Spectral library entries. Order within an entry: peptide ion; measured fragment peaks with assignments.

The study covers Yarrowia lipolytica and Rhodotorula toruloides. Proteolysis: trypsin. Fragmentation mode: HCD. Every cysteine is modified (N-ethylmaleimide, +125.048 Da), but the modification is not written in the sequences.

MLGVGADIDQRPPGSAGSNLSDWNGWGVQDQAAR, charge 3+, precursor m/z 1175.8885
1. 129.083,9
2. 160.522,12
3. 178.308,27
4. 178.327,52
5. 181.352,14
6. 217.136,41 (a2)
7. 245.131,31 (b2)
8. 302.154,28 (b3)
9. 373.229,28
10. 392.387,14
11. 445.250,24 (y4)
12. 560.275,16 (y5)
13. 653.925,15
14. 688.329,21 (y6)
15. 844.426,47 (y8)
16. 1030.505,22 (y9)
17. 1087.531,29 (y10)
18. 1156.574,33 (b11)
19. 1169.884,28 (precursor-18(3+))
20. 1185.547,52 (y23(2+))
21. 1201.583,21 (y11)
22. 1327.620,40 (y25(2+))
23. 1385.137,42 (y26(2+))
24. 1387.648,22 (y12)
25. 1441.691,25 (y27(2+))
26. 1499.200,25 (y28(2+))
27. 1534.721,19 (y29(2+))
28. 1563.228,100 (y30(2+))
29. 1563.683,26
30. 1641.269,45 (y32(2+))
Probability: 99%

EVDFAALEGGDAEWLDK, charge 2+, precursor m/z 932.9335
1. 120.080,15 (imm F)
2. 121.618,5
3. 138.576,5
4. 147.112,9 (y1)
5. 178.321,52
6. 183.112,6
7. 191.954,7
8. 201.122,14 (a2)
9. 211.105,11 (b2-18)
10. 219.113,7 (internal-FA)
11. 242.504,7
12. 262.139,14 (y2)
13. 326.134,18 (b3-18)
14. 334.139,12 (internal-DFA)
15. 338.593,7
16. 344.144,16 (b3)
17. 370.166,9
18. 375.225,11 (y3)
19. 463.187,11
20. 473.203,15 (b4-18)
21. 491.207,10 (b4)
22. 544.240,22 (b5-18)
23. 561.302,30 (y4)
24. 562.245,19 (b5)
25. 587.968,7
26. 615.276,12 (b6-18)
27. 633.290,21 (b6)
28. 690.346,11 (y5)
29. 746.371,13 (b7)
30. 761.384,10 (y6)
31. 876.413,13 (y7)
32. 990.449,88 (y9)
33. 1101.485,12 (y10-18)
34. 1119.494,100 (y10)
35. 1232.577,86 (y11)
36. 1303.617,70 (y12)
37. 1306.678,10
38. 1374.649,44 (y13)
39. 1448.753,10
40. 1604.871,12
Probability: 99%

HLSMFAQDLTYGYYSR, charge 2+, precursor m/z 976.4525
1. 110.070,24 (imm H)
2. 150.335,5
3. 159.096,4
4. 164.877,5
5. 178.133,7
6. 178.319,21
7. 223.154,62 (a2)
8. 227.949,6
9. 251.121,6
10. 251.149,87 (b2)
11. 290.161,9
12. 320.169,10 (b3-18)
13. 338.181,15 (b3)
14. 451.215,7 (b4-18)
15. 597.348,7
16. 616.288,10 (b5)
17. 645.299,12 (y5)
18. 687.322,11 (b6)
19. 759.371,7
20. 788.100,6
21. 808.357,14 (y6)
22. 815.394,8 (b7)
23. 861.480,9
24. 909.413,15 (y7)
25. 930.425,10 (b8)
26. 958.510,10
27. 967.450,58 (precursor-18(2+))
28. 1022.486,34 (y8)
29. 1137.520,22 (y9)
30. 1265.573,30 (y10)
31. 1336.613,36 (y11)
32. 1483.684,34 (y12)
33. 1527.688,8 (b13)
34. 1581.782,8
35. 1614.728,25 (y13)
36. 1683.746,8 (y14-18)
37. 1701.754,100 (y14)
38. 1702.703,9
39. 1814.854,14 (y15)
40. 1943.506,6
Probability: 99%

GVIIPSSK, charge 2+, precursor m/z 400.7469
1. 110.071,1
2. 126.055,1
3. 129.102,65 (a2)
4. 129.114,1
5. 130.086,2 (y1-17)
6. 136.075,1
7. 141.102,1
8. 147.112,3 (y1)
9. 157.097,10 (b2)
10. 167.082,1 (internal-PS-18)
11. 178.326,1
12. 183.149,2 (internal-IP-28)
13. 185.092,3 (internal-PS)
14. 199.180,18 (internal-II-28)
15. 209.618,2 (y4(2+))
16. 211.143,1 (internal-IP)
17. 216.134,3 (y2-18)
18. 225.160,3
19. 227.175,6 (internal-II)
20. 234.144,13 (y2)
21. 254.113,4 (internal-PSS-18)
22. 270.181,10 (b3)
23. 272.125,3 (internal-PSS)
24. 286.140,1
25. 290.135,2
26. 303.167,4 (y3-18)
27. 313.151,2
28. 321.177,10 (y3)
29. 331.161,3
30. 351.694,2
31. 382.209,2
32. 418.229,100 (y4)
33. 508.273,1
34. 513.303,3 (y5-18)
35. 517.267,1
36. 518.264,2
37. 531.313,24 (y5)
38. 605.329,3
39. 644.397,23 (y6)
40. 702.381,2
Probability: 99%